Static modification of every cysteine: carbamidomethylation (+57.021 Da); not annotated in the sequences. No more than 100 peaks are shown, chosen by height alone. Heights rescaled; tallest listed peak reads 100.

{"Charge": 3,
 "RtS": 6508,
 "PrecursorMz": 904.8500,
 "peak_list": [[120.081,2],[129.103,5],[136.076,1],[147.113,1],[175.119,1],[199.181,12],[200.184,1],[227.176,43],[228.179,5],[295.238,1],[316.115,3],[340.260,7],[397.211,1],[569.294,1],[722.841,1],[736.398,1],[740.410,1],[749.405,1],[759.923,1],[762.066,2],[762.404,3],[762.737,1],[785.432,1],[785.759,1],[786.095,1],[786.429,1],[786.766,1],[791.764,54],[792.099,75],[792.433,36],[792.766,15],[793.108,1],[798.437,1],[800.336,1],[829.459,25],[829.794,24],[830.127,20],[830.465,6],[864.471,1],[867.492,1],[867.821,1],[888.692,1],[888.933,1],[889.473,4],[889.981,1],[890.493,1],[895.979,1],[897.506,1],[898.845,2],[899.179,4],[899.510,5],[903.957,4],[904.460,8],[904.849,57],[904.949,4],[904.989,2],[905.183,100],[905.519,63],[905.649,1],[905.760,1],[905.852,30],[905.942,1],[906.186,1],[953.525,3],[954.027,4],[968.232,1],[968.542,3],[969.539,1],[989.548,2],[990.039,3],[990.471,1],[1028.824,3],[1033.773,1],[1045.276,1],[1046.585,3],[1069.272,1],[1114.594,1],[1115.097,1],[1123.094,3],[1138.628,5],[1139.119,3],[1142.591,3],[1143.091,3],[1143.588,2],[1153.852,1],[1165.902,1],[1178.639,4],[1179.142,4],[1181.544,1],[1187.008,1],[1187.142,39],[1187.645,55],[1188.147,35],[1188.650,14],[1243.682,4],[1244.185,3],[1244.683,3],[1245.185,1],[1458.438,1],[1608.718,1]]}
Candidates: {"LLLPGELAKHAVSEGTKAVTKYTSAK": "90%"}
Modified residues: none | Chemical formula: C122H206N32O37 | Mass error: +2.2 ppm | Cleavages seen: 10 of 25 | Neutral mass: 2711.528 Da
Peak identities:
y1-H2O 129.103
imm Y 136.076
y1 147.113
a2 199.181
a2 M+1 200.184
b2 227.176
b2 M+1 228.179
b3 340.260
int LPGE 397.211
y5 569.294
y15²⁺ 785.432
y23³⁺ 791.764
y23³⁺ M+1 792.099
y23³⁺ M+2 792.433
y23³⁺ M+3 792.766
y7 798.437
y24³⁺ 829.459
y24³⁺ M+1 829.794
y24³⁺ M+2 830.127
y24³⁺ M+3 830.465
y17²⁺ 889.473
y17²⁺ M+1 889.981
y8 897.506
parent-H2O³⁺ 898.845
parent-NH3³⁺ 899.179
parent-NH3³⁺ M+1 899.510
parent³⁺ 904.849
parent³⁺ M+1 905.183
parent³⁺ M+2 905.519
parent³⁺ M+3 905.852
y18²⁺ 953.525
y18²⁺ M+1 954.027
y9 968.542
y9 M+1 969.539
y23-NH3²⁺ 1178.639
y23-NH3²⁺ M+1 1179.142
y23²⁺ 1187.142
y23²⁺ M+1 1187.645
y23²⁺ M+2 1188.147
y23²⁺ M+3 1188.650
y24²⁺ 1243.682
y24²⁺ M+1 1244.185
y24²⁺ M+2 1244.683
y24²⁺ M+3 1245.185

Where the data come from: Organism of origin: Homo sapiens. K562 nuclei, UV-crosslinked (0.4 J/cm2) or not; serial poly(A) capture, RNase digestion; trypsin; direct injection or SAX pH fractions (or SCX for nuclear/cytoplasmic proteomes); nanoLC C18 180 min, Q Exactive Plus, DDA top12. Sample details: strain: K562; material: nuclear fraction; extract: total protein; method: nanoLC-MS/MS Q Exactive Plus, data-dependent; fraction: unfractionated. Cleaved with trypsin. Peptide fragmentation: HCD.